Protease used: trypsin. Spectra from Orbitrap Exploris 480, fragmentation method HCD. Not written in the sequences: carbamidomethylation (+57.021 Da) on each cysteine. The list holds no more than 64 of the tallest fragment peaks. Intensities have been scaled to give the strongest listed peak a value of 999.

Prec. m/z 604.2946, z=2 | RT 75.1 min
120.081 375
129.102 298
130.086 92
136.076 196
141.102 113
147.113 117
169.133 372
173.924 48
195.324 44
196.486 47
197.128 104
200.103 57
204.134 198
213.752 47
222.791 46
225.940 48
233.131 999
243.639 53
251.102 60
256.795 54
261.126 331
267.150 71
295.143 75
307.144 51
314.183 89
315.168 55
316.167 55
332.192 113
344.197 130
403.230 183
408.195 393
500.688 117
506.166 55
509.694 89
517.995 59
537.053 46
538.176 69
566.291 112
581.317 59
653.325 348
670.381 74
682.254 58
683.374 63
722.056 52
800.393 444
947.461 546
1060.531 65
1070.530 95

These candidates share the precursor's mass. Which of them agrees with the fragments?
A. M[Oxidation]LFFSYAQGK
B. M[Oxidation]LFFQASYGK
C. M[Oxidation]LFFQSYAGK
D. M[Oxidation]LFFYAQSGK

Option A. The b and y ion matches total 10 for A, 8 for B, 8 for C and 8 for D.

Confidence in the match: high
Peak assignments: y(1) at 147.113, y(2) at 204.134, y(3) at 332.192, y(4) at 403.230, y(5) at 566.291, y(6) at 653.325, y(7) at 800.393, y(8) at 947.461, b(2) at 261.126, b(3) at 408.195, y(1)-H2O at 129.102, y(1)-NH3 at 130.086, y(3)-H2O at 314.183, y(3)-NH3 at 315.168, b(2)-CH4SO at 197.128, b(3)-CH4SO at 344.197, a(2) at 233.131, AQ internal at 200.103, SY internal at 251.102, FF-CO internal at 267.150, FF internal at 295.143, Imm-F at 120.081, Imm-Y at 136.076